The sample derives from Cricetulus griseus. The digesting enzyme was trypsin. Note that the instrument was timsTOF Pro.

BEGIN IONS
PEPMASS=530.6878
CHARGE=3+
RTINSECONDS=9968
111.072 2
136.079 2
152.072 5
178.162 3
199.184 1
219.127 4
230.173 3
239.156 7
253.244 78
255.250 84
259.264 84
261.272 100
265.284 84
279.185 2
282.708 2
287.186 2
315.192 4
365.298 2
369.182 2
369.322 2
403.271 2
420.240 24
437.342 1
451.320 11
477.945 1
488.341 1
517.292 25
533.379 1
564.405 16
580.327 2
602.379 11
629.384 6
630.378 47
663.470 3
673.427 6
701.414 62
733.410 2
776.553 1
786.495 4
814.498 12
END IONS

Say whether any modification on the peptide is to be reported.
Yes. On the peptide: a TMTpro tag on the N-terminus and a TMTpro tag on K9.

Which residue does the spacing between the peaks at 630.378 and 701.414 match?
Spacing 71.036 -> alanine (A), residue mass 71.037.

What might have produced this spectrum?
[TMTpro]-DPLALLVLK[TMTpro]
How sure: 99%

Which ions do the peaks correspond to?
y2^2+ 282.708; b1 420.240; y1 451.320; b2 517.292; y2 564.405; a3 602.379; b3 630.378; y3 663.470; b4 701.414; y4 776.553; b5 814.498

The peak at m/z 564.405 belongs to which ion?
The annotation at m/z 564.405 is y2, which stands for the last 2 residues (LK), charge 1+.

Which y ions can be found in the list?
y1, y2, y3 and y4.